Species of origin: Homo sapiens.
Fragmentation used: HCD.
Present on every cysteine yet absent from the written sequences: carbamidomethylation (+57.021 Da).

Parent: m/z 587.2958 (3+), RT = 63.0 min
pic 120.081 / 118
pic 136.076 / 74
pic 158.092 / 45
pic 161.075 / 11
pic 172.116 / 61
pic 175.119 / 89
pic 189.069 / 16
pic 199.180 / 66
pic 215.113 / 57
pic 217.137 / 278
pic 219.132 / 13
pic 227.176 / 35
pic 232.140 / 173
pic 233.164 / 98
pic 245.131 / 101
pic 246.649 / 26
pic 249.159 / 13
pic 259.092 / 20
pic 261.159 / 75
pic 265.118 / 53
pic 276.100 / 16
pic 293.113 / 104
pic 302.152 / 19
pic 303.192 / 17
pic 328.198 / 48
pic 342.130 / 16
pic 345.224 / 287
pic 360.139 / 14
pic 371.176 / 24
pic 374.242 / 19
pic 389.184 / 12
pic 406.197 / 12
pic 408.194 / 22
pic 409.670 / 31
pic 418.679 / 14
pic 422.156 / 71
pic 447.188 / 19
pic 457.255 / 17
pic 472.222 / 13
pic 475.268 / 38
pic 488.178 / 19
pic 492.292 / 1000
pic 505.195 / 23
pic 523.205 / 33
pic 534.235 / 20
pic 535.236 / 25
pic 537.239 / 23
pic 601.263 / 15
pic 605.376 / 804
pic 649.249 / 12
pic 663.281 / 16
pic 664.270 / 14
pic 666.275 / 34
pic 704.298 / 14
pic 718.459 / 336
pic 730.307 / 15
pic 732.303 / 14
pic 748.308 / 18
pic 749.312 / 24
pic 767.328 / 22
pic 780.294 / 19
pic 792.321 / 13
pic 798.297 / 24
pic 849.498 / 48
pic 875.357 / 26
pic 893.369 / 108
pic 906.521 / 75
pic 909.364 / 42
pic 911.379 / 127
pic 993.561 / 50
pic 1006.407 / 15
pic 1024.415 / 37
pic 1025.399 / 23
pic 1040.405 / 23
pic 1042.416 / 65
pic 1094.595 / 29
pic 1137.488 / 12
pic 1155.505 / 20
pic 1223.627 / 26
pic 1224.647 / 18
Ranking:
1. MIYEETSGMLLFLGR (confident, 99%)
Molecular formula: C79H126N18O23S2 | Calculated monoisotopic mass: 1758.8685 Da | Error: -1.6 ppm | Bond coverage: 13 of 14 | Organism: Homo sapiens | Stretches of unproven order: M1-I2
Assigned peaks: imm(F) = 120.081 | imm(Y) = 136.076 | y1-NH3 = 158.092 | GM-CO internal = 161.075 | y1 = 175.119 | GM internal = 189.069 | LL-CO internal = 199.180 | y2-NH3 = 215.113 | a2 = 217.137 | LL internal = 227.176 | y2 = 232.140 | LF-CO internal = 233.164 | b2 = 245.131 | y4^2 = 246.649 | EE internal = 259.092 | LF internal = 261.159 | YE-CO internal = 265.118 | SGM internal = 276.100 | YE internal = 293.113 | GML internal = 302.152 | y5^2 = 303.192 | y3-NH3 = 328.198 | EET-H2O internal = 342.130 | y3 = 345.224 | EET internal = 360.139 | LLF internal = 374.242 | SGML internal = 389.184 | IYE internal = 406.197 | b3 = 408.194 | YEE internal = 422.156 | y4-NH3 = 475.268 | y4 = 492.292 | YEET internal = 523.205 | IYEE internal = 535.236 | b4 = 537.239 | y5 = 605.376 | b5 = 666.275 | y6 = 718.459 | b6-H2O = 749.312 | b6 = 767.328 | y7 = 849.498 | b8-H2O = 893.369 | y8 = 906.521 | b8 = 911.379 | y9 = 993.561 | b9-H2O = 1024.415 | b9 = 1042.416 | y10 = 1094.595 | b10-H2O = 1137.488 | b10 = 1155.505